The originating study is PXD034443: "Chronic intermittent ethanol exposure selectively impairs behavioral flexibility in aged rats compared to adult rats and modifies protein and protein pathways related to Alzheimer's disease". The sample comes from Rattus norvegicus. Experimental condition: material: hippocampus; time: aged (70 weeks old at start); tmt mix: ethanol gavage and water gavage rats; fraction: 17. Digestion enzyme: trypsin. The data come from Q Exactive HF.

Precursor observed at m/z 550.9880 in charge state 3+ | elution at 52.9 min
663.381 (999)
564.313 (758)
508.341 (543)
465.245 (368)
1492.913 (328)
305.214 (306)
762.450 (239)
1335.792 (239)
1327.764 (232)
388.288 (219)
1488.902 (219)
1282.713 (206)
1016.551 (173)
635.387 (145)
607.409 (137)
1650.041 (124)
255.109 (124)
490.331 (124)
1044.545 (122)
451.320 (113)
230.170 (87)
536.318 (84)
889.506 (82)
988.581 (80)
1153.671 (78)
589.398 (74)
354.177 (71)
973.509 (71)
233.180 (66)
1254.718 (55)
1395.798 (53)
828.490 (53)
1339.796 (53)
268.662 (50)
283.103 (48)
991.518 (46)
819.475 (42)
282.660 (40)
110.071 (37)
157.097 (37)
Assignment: [TMTpro]-C[Carbamidomethyl]VVVGD[Dehydrated]GAVGK[TMTpro] (85%); else something unlisted (15%)
Mods: a TMTpro tag on the N-terminus, carbamidomethylation on C1, dehydration on D6 and a TMTpro tag on K11
Calculated monoisotopic mass: 1649.9420 Da
Mass error: +0.1 ppm
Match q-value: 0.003
Precursor neutral mass: 1649.942 Da
Order taken from the database: D6-G7
Peak assignments: 663.381 b(3), 564.313 b(2), 508.341 y(2), 465.245 b(1), 305.214 cleaved tag, 762.450 b(4), 1016.551 a(8), 635.387 a(3), 607.409 y(3), 490.331 y(2)-H2O, 1044.545 b(8), 451.320 y(1), 536.318 a(2), 889.506 y(7), 988.581 y(8), 589.398 y(3)-H2O, 973.509 b(7), 283.103 internal-GD[Dehydrated]GA, 819.475 b(5), 157.097 internal-VG